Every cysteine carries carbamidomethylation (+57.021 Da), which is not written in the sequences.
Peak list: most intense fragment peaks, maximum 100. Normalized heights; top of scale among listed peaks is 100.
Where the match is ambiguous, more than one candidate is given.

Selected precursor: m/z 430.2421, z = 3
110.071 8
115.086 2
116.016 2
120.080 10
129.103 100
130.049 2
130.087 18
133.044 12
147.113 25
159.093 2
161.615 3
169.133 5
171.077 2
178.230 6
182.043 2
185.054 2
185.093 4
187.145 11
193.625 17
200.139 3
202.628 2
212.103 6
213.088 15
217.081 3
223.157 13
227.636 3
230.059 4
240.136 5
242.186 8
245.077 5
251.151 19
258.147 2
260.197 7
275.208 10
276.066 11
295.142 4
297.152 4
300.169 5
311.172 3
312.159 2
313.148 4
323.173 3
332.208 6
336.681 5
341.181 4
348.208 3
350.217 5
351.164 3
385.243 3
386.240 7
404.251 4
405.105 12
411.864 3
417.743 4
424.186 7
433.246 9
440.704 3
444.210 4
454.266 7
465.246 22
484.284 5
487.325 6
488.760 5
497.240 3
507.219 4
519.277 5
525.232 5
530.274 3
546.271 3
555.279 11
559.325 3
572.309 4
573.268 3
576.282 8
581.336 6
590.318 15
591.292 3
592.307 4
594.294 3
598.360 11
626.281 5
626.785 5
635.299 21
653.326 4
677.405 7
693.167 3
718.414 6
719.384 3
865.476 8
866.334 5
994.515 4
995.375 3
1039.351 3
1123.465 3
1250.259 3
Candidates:
1. KKEEGILSQEK (0.80)
Peak identities: 129.103 (b2^2); 130.087 (y1-NH3); 147.113 (y1); 193.625 (b3^2); 258.147 (b4^2); 386.240 (b3); 444.210 (int KEEG); 555.279 (b5-NH3); 572.309 (b5)

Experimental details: The material is from Mus musculus. Sample conditions: strain: MIN6; material: small extracellular vesicles from beta cells. The proteins underwent trypsin digestion. The spectra come from Orbitrap Fusion Lumos, and fragmentation was by HCD.